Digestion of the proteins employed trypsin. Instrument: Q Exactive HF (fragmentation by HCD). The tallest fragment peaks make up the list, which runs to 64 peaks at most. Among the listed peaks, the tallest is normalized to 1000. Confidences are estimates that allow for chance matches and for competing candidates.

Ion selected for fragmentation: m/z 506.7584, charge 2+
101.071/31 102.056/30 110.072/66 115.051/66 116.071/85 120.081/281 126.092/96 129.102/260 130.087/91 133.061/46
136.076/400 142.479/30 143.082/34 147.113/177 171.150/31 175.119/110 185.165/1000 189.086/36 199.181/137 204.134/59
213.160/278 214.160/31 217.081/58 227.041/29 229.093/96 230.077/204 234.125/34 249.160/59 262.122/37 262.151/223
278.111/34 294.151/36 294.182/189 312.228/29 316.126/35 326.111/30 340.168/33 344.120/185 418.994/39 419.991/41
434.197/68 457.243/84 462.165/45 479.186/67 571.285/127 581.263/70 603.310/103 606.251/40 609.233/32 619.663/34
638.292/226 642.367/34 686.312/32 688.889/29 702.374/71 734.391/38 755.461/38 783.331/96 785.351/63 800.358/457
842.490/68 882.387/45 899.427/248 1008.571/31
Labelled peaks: y1 +K = 147.113, y2 +F = 294.182, y3 +Y = 457.243, y4 +N = 571.285, y5 +D = 686.312, y6 +N = 800.358, y7 +V = 899.427, b2 +IV = 213.160, y1-H2O = 129.102, y1-NH3 = 130.087, y6-NH3 = 783.331, a2 = 185.165, internal ND = 230.077, internal NY = 278.111, internal NDN = 344.120, F immonium = 120.081, Y immonium = 136.076
Interpretation: IVNDNYFK (high)
Modified residues: none; Chemical formula: C47H69N11O14; Explained intensity: 60%; Cleavages seen: 7 of 7